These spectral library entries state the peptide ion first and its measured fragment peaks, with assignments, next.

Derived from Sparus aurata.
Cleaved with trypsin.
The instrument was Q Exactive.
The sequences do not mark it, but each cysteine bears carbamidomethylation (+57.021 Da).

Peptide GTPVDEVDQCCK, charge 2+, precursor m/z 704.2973
98.819[9]
100.109[9]
101.531[8]
112.281[8]
120.081[13]
125.397[8]
127.086[11]
129.102[13] y1-H2O
139.082[8]
144.321[10]
147.113[15] y1
155.091[9]
159.077[12] b2
169.134[48]
173.128[30]
175.119[14]
178.021[8]
197.128[25]
199.071[13]
200.138[11]
201.123[12]
208.442[8]
213.937[8]
244.166[21]
263.103[9]
263.904[9]
269.906[9]
282.871[11]
284.160[42]
290.148[9]
295.103[11]
297.508[9]
302.170[23]
312.155[19]
313.114[50]
314.168[10]
331.124[19]
395.728[11]
398.203[15]
428.251[41]
430.096[9]
441.198[15]
441.989[10]
467.175[8] y3
504.243[13]
595.230[12] y4
596.339[21]
614.373[9]
625.261[15] y10 2+
642.735[10]
693.391[40]
710.259[28] y5
738.017[12]
790.442[37]
809.329[16] y6
847.463[57]
938.370[16] y7
944.474[10]
961.892[9]
962.492[43]
1007.473[100]
1053.401[46] y8
1152.465[17] y9
Confidence: 99%

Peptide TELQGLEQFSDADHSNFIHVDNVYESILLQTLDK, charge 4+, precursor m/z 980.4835
282.143[21] internal GLE-H2O
299.170[43] internal LQG
300.154[23] internal GLE
325.186[17]
326.170[17] b3-H2O
341.216[24]
344.179[56] b3
361.207[22]
371.191[17] internal ELQ
375.223[25] y3
382.207[27]
400.217[25]
410.202[43]
428.212[27] internal ELQG
472.238[17] b4
476.270[47] y4
523.285[19]
529.260[17] b5
541.297[30]
604.326[42] y5
717.411[57] y6
830.496[87] y7
863.409[29]
865.418[22]
919.447[17]
922.441[22]
943.577[20] y8
943.991[32] y16 2+
1007.820[17]
1013.947[24]
1030.607[48] y9
1050.493[18]
1063.480[32]
1093.194[17] y28 3+
1094.489[87]
1143.882[18]
1149.552[16]
1150.227[97]
1159.651[58] y10
1175.559[25]
1181.226[20]
1186.906[32]
1193.559[41]
1209.539[16]
1230.940[50]
1243.642[18]
1244.531[16]
1253.043[17]
1266.132[46]
1308.580[100]
1322.713[94] y11
1327.139[18]
1336.663[18]
1366.641[17]
1421.655[72]
1437.196[26] y25 2+
1511.227[26]
1534.745[46]
1535.802[25]
1562.693[16]
1650.853[39] y14
1749.920[16] y15
1750.916[30] y15 isotope
1768.060[19]
Confidence: 99%

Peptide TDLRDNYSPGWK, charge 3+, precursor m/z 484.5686
101.071[15]
102.055[4]
110.071[7]
119.049[4]
120.080[18]
126.055[7]
129.065[8]
129.102[22] y1-H2O
130.086[15] y1-NH3
132.076[7]
136.075[100] imm(Y)
143.117[25]
147.112[26] y1
155.081[4]
158.092[4]
159.091[28] imm(W)
170.092[7]
171.076[19]
175.118[16]
181.060[6]
183.112[3]
188.102[3]
189.086[9] a2
193.096[18]
198.086[7]
199.070[7] b2-H2O
201.122[5]
217.081[8] b2
237.122[7]
244.136[8] y4 2+
244.164[6]
260.196[8]
333.190[11] y2
341.159[8] internal PGW
388.242[3]
390.212[9] y3
391.160[4]
425.705[10]
472.916[6]
478.919[42]
480.783[13]
487.264[37] y4
499.260[6] internal LRDN
500.782[5]
509.294[83]
532.322[37]
574.296[8] y5
581.374[4]
590.825[14]
618.309[17] y10 2+
619.337[27]
634.326[3]
662.851[12]
674.432[5]
675.822[12] y11 2+
694.410[7]
697.321[3] b6-H2O
715.333[16] b6
749.353[5]
775.478[7]
864.369[3]
878.396[5] b7
903.425[4]
1017.580[3]
Confidence: 99%